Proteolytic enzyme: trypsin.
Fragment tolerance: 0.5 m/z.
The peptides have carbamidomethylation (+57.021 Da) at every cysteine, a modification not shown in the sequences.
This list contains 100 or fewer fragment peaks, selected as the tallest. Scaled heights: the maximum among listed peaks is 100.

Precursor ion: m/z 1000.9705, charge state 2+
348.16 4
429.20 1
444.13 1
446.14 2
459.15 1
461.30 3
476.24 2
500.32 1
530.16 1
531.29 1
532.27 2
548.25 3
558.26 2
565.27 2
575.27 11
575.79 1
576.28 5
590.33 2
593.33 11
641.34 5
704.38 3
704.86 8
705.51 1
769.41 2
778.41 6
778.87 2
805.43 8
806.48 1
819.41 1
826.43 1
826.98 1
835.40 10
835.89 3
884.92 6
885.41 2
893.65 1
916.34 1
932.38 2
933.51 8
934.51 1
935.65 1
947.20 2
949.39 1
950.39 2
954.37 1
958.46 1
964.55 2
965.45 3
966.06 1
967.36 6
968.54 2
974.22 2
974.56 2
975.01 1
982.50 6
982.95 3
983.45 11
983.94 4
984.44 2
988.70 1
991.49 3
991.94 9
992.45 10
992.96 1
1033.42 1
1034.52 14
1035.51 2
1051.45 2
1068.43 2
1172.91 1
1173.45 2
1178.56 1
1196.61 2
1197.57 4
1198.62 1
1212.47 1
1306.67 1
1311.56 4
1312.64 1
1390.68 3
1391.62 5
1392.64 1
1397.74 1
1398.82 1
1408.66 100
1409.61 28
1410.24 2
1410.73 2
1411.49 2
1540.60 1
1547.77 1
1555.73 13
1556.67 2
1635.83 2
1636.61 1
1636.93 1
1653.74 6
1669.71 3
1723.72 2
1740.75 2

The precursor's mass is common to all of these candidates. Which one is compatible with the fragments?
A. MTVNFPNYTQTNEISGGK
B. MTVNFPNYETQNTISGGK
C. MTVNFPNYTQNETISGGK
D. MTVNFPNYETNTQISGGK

Pick A, MTVNFPNYTQTNEISGGK.

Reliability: high, 99%
Peak labels: y4 at 348.16; y5 at 461.30; y7 at 704.38; y8 at 805.43; y9 at 933.51; y10 at 1034.52; y11 at 1197.57; y12 at 1311.56; y13 at 1408.66; y13++ at 704.86; y14 at 1555.73; y14++ at 778.41; y15 at 1669.71; y15++ at 835.40; y16++ at 884.92; b4 at 446.14; b5 at 593.33; b8 at 967.36; b9 at 1068.43; b14 at 1653.74; b15 at 1740.75; y13-H2O at 1390.68; y13-NH3 at 1391.62; b5-H2O at 575.27; b8-NH3 at 950.39; b9-NH3 at 1051.45; a5 at 565.27; precursor-H2O++ at 991.94; y8 13C at 806.48; y9 13C at 934.51; b8 13C at 968.54; y10 13C at 1035.51; y11 13C at 1198.62; y12 13C at 1312.64; y13-NH3 13C at 1392.64; y13 13C at 1409.61; y14 13C at 1556.67